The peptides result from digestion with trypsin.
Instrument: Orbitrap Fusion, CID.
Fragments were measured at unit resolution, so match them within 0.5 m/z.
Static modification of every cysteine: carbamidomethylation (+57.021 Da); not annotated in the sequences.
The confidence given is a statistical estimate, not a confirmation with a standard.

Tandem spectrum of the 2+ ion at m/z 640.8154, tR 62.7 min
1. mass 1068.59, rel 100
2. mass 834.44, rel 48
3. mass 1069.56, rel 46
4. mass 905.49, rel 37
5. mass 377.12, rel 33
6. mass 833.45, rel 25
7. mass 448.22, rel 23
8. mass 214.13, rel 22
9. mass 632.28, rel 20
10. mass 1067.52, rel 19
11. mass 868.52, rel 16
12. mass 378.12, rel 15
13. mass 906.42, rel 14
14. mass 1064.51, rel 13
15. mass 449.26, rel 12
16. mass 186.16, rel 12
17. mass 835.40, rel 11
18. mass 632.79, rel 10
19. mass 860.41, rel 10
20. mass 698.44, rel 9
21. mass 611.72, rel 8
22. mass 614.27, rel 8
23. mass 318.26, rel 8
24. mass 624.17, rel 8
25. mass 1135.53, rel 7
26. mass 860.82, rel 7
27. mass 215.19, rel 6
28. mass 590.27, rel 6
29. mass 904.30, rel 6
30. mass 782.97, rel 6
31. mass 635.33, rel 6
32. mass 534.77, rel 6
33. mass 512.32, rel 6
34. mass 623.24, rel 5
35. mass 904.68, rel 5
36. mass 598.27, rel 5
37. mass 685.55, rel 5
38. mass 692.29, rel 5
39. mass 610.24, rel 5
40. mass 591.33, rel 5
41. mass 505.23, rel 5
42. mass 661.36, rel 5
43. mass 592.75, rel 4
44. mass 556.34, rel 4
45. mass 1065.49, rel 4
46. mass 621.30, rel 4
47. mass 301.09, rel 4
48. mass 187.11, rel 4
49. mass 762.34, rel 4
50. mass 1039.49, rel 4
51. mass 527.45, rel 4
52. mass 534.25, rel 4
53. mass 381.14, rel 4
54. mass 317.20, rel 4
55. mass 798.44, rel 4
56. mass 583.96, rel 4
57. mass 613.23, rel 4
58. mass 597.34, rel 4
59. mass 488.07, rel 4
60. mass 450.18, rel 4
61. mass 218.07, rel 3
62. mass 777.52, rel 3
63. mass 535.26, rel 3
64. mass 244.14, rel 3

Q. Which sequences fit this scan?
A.
#1 NVYAGDAAAMVAK - 0.99

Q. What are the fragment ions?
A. y2 at 218.07, y3 at 317.20, y6 at 590.27, y7 at 661.36, y9 at 833.45, y11 at 1067.52, y11++ at 534.25, y12++ at 583.96, b2 at 214.13, b3 at 377.12, b5 at 505.23, b8 at 762.34, a2 at 186.16, y4 or b4 at 448.22, p-NH3++ at 632.79

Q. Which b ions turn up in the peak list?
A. b2, b3, b5 and b8.

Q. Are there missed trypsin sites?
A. None were missed.

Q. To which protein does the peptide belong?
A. Activator of Hsp90 ATPase AHSA1-like N-terminal domain-containing protein (AB1Y20_003076, A0AB34JAZ9), residues 165 to 177.

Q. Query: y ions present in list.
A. y2, y3, y6, y7, y9, y11 and y12.